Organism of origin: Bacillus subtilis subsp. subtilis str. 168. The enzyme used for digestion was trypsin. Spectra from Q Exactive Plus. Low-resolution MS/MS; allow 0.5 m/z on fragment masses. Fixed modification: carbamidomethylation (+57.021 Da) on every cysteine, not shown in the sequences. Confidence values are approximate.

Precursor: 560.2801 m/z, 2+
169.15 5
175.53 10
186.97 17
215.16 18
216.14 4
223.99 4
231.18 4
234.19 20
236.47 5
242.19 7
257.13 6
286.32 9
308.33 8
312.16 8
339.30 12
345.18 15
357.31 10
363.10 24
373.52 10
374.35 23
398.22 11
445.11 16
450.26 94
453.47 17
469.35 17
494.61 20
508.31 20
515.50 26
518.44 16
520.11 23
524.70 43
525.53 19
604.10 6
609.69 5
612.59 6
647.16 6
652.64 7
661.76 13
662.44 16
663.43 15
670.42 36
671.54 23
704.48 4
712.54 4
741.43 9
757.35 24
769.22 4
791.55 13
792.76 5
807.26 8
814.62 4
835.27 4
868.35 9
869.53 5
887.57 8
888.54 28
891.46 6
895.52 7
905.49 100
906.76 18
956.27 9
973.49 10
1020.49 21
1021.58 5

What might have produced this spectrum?
DVNELVSESK
Posterior probability: 99%

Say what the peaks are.
* 905.49 = y8
* 450.26 = y4
* 670.42 = b6
* 363.10 = y3
* 757.35 = b7
* 234.19 = y2
* 215.16 = b2
* 453.47 = y8^2
* 662.44 = y6
* 345.18 = y3-H2O
* 791.55 = y7
* 973.49 = b9
* 868.35 = b8-H2O
* 312.16 = b3-NH3

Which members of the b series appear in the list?
b2, b6, b7 and b9.

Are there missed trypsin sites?
No site was missed.